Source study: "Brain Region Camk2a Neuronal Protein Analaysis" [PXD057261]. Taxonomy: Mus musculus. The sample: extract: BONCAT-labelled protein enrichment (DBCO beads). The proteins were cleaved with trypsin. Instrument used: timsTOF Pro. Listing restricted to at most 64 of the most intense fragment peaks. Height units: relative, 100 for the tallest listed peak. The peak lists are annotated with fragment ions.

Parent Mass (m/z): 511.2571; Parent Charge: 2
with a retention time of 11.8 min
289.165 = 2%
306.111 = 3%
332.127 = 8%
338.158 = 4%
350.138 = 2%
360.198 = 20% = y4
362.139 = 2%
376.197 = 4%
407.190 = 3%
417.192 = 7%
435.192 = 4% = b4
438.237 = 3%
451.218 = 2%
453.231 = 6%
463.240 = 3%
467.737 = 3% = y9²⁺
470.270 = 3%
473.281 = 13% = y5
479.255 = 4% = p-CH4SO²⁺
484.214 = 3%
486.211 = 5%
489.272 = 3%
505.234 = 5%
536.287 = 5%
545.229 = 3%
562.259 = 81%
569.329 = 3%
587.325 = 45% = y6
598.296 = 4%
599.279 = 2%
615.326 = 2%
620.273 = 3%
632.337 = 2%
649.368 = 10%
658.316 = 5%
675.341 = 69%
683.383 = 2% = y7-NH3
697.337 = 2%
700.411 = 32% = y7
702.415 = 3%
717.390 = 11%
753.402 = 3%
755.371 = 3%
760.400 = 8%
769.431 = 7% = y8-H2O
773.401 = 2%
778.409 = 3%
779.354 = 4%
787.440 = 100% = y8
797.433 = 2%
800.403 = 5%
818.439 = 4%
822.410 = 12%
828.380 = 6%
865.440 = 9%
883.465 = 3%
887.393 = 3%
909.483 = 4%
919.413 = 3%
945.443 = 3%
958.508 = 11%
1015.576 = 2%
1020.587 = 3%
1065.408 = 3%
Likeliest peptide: SM[Oxidation]SLNIGGAR
ID confidence: 99%
PTMs: oxidation on M2
Elemental formula: C40H72N14O15S
Theoretical neutral mass: 1020.5022 Da
Error: -2.5 ppm
Explained intensity: 38%
Bond coverage: 6 of 9
Protein's organism: Mus musculus
Precursor neutral mass: 1020.500 Da
Residues whose order the peaks leave open: G7-R10